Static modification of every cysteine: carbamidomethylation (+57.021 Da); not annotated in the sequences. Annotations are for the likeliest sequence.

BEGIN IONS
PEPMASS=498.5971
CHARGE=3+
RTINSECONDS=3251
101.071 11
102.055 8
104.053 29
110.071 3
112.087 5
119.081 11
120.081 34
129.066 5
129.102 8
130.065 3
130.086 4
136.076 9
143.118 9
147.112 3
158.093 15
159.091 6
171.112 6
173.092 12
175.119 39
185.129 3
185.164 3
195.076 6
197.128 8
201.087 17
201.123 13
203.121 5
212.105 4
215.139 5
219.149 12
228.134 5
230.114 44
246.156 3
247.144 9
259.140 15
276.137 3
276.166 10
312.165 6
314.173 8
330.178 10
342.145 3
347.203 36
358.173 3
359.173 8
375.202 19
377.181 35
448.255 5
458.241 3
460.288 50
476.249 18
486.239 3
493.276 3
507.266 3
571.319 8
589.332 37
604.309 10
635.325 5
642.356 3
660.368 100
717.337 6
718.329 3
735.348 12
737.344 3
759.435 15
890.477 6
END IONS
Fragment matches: y_1 175.119, y_2 276.166, y_3 347.203, y_4 460.288, y_5 589.332, y_6 660.368, y_7 759.435, y_8 890.477, b_2 230.114, b_3 377.181, b_4 476.249, b_5 604.309, b_6 735.348, y_1-NH3 158.093, y_2-NH3 259.140, y_3-NH3 330.178, y_5-H2O 571.319, y_6-H2O 642.356, b_2-H2O 212.105, b_3-H2O 359.173, b_4-H2O 458.241, b_6-H2O 717.337, b_6-NH3 718.329, a_4 448.255, int(VA-CO) 143.118, int(VA) 171.112, int(AT) 173.092, int(LA) 185.129, int(AE) 201.087, int(FV-CO) 219.149, int(VQ) 228.134, int(FV) 247.144, int(QF) 276.137, int(AEL) 314.173, int(QFV) 375.202, imm(Q) 101.071, imm(E) 102.055, imm(M) 104.053, imm(R-NH3) 112.087, imm(F) 120.081
Best match: TQFVQMVAELATR
Estimated confidence: 0.99
Modified residues: none
Error: -0.9 ppm
Matched intensity: 85%
Cleavages seen: 11 of 12
Source protein: Sperm-associated antigen 6 (SPAG6, O75602)
Order taken from the database: T1-Q2

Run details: The sample originates from Homo sapiens. Experimental condition: material: ejaculated spermatozoa. The peptides come from proteins digested with trypsin. Ions fragmented via HCD.